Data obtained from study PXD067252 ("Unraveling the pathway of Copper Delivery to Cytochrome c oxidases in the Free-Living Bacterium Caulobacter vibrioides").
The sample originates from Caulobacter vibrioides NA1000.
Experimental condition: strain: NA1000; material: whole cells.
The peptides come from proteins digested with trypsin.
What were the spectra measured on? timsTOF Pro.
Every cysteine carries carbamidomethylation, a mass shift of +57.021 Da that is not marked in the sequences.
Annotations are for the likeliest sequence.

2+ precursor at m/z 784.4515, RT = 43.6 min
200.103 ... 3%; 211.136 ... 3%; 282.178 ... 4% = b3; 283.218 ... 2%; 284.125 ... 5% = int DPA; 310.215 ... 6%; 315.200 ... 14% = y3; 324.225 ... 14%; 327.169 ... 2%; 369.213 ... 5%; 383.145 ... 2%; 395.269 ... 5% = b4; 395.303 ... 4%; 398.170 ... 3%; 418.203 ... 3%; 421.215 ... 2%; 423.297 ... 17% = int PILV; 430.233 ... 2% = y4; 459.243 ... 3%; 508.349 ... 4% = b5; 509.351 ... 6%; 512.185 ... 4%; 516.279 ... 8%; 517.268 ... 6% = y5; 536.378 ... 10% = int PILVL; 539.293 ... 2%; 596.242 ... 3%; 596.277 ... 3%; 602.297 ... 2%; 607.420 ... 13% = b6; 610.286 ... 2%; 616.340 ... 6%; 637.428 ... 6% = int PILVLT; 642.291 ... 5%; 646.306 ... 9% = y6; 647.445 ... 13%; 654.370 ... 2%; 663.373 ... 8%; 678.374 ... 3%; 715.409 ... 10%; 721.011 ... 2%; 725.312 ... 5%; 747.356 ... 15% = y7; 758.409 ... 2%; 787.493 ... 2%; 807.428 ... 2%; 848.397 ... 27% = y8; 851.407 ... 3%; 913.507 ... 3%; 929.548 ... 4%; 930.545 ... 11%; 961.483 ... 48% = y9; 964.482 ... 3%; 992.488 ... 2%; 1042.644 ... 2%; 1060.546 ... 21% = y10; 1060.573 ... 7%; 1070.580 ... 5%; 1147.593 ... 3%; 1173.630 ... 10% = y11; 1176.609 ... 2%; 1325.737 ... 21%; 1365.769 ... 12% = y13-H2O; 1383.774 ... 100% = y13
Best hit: AIPILVLTTESDPAK (near certain, 99%)
Modified residues: none; Elemental formula: C71H122N16O23; Calculated monoisotopic mass: 1566.8869 Da; From protein: Chemotaxis receiver domain protein cheYI (cheYI, A0A0H3C4N9); Protein positions: 76-90; Order not shown by the fragments: A1-I2, P13-K15